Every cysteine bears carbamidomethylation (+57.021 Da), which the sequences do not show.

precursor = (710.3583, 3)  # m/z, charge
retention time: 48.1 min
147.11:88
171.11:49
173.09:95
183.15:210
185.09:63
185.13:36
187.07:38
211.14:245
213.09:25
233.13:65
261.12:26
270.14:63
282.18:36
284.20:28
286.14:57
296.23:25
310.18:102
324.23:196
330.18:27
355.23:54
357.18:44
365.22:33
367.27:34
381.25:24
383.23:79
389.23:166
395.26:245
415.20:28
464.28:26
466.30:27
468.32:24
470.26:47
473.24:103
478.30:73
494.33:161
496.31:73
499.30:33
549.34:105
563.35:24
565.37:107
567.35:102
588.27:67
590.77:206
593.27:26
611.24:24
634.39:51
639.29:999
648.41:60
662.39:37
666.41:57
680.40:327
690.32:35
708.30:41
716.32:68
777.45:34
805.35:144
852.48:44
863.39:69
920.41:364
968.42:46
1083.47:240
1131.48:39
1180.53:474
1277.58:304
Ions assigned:
y1	147.11
y2	310.18
y3	473.24
y4	588.27
y5	716.32
y6	863.39
y7	920.41
y8	1083.47
y9	1180.53
y9^2	590.77
y10	1277.58
y10^2	639.29
b2	173.09
b3	270.14
b4	383.23
b5	496.31
b6	567.35
b7	666.41
b9	852.48
b4-18	365.22
b5-18	478.30
b6-18	549.34
b7-18	648.41
a4	355.23
a5	468.32
AV internal	171.11
PI-28 internal	183.15
DP-28 internal	185.09
IA internal	185.13
AD internal	187.07
PI internal	211.14
DP internal	213.09
PY-28 internal	233.13
PY internal	261.12
API internal	282.18
IAV internal	284.20
VAD internal	286.14
PII internal	324.23
AVAD internal	357.18
APII internal	395.26
PPYG internal	415.20
PIIAV internal	494.33
PIIAVA internal	565.37
PYGFQD internal	708.30
Leading candidate: TAPIIAVADPPYGFQDYYK
Confidence: 99%
Precursor mass error: +0.6 ppm; Bond coverage: 16 of 18; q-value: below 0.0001; Protein match: Uncharacterized protein (NEZAVI_LOCUS13872, A0A9P0MW20); Position in protein: 313-331; Precursor neutral mass: 2128.053 Da; Order taken from the database: T1-A2, A8-D9

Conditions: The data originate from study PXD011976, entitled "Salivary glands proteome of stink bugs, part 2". The sample is from Nezara viridula. Salivary gland proteomes of two phytophagous stink bugs, the invasive brown marmorated stink bug and the native southern green stink bug, were characterised by LC-MS/MS to compare salivary protein functions relevant to plant-insect interactions. This part of the dataset holds the southern green stink bug sample. Sample details: material: salivary glands; sex and stage: mature female; extract: soluble protein extract, trypsin digest. The protease here was trypsin. Acquired on Q Exactive Plus.